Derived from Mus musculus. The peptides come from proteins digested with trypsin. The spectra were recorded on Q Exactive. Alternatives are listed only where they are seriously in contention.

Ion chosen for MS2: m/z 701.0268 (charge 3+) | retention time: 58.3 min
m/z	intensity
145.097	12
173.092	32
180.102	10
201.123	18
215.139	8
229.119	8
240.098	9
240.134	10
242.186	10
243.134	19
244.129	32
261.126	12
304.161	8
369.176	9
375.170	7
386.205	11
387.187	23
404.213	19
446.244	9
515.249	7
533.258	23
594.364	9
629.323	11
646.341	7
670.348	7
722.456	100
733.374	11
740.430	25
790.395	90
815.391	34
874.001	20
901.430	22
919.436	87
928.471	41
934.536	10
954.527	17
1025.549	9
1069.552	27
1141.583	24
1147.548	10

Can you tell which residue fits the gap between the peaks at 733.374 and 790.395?
The spacing comes out at 57.021. That corresponds to glycine (G), residue mass 57.021.

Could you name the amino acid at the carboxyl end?
Lysine, K.

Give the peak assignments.
201.123 int. SL, 215.139 int. LE-CO, 229.119 int. DL, 242.186 b2, 243.134 int. LE, 386.205 y3-H2O, 387.187 y3-NH3, 404.213 y3, 515.249 y4-H2O, 533.258 y4, 594.364 b5-H2O, 646.341 y5, 733.374 y6, 740.430 b6, 790.395 y7, 901.430 y8-H2O, 919.436 y8, 954.527 b8, 1069.552 b9, 1147.548 y10

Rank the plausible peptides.
IKLEQQVDDLEGSLEQEK
Reliability: secure, 99%

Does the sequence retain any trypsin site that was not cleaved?
Missed sites: 1, after K2.

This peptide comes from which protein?
Myosin-2 (Myh2, G3UW82), residues 1032 to 1049 (other genes whose proteins hold it: 1).